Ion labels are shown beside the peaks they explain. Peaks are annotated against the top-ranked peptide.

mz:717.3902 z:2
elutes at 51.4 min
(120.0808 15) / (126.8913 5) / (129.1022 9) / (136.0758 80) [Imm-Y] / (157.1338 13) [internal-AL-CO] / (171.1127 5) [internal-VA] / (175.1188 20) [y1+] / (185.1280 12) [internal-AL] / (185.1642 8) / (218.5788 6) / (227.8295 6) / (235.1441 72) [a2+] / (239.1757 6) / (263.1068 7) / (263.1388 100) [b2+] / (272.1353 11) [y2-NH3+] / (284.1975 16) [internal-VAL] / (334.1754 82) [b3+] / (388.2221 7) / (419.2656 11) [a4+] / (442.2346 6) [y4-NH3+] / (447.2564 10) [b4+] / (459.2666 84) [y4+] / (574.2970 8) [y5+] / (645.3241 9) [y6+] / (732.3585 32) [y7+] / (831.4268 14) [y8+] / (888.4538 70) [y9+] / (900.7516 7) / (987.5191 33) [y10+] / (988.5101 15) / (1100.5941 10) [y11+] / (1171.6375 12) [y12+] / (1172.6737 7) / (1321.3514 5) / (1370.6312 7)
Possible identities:
- YVALVGVSADGINR: 99%
PTMs: none | Calculated mass: 1432.7674 Da | Explained intensity: 87% | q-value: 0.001 | From protein: Ice nucleation protein (PROFUN_00189, A0A2P6P0Y4) | Protein positions: 364-377 | Protein's organism: Planoprotostelium fungivorum | Peptide ends: one end was not made by the enzyme | Order taken from the database: Y1-V2, G11-N13

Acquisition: Digested with trypsin. MS instrument: Q Exactive HF.